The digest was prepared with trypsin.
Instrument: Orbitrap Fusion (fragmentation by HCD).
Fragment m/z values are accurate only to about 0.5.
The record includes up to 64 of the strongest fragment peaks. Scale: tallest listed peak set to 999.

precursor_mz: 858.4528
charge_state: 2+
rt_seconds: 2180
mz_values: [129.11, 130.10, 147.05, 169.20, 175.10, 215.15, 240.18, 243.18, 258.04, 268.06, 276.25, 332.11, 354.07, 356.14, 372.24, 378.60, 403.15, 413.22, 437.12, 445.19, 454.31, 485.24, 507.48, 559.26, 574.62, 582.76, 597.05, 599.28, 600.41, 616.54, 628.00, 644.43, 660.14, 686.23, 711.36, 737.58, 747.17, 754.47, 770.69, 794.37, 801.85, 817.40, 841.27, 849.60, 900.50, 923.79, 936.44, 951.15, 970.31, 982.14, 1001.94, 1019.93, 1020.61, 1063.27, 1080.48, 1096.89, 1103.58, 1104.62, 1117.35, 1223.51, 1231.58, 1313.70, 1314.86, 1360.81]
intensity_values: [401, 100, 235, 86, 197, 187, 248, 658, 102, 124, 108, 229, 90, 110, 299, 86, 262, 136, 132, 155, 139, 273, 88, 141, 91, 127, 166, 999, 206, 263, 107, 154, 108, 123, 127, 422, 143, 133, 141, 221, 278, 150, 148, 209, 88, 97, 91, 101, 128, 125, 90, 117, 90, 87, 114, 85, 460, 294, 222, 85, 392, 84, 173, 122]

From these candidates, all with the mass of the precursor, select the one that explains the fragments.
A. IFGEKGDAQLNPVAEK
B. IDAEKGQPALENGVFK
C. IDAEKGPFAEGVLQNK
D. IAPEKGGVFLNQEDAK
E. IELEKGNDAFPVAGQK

Option E.

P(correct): 99%
Labelled peaks: 129.11 = y1-H2O, 147.05 = y1, 215.15 = a2, 243.18 = b2, 258.04 = y2-NH3, 332.11 = y3, 356.14 = b3, 403.15 = y4, 485.24 = b4, 559.26 = b10++, 599.28 = y6, 600.41 = y6 M+1, 616.54 = y12++, 737.58 = y14++, 801.85 = y15++, 817.40 = y8, 849.60 = p-H2O++, 970.31 = b9, 1103.58 = y11, 1104.62 = y11 M+1, 1117.35 = b10, 1231.58 = y12, 1313.70 = b12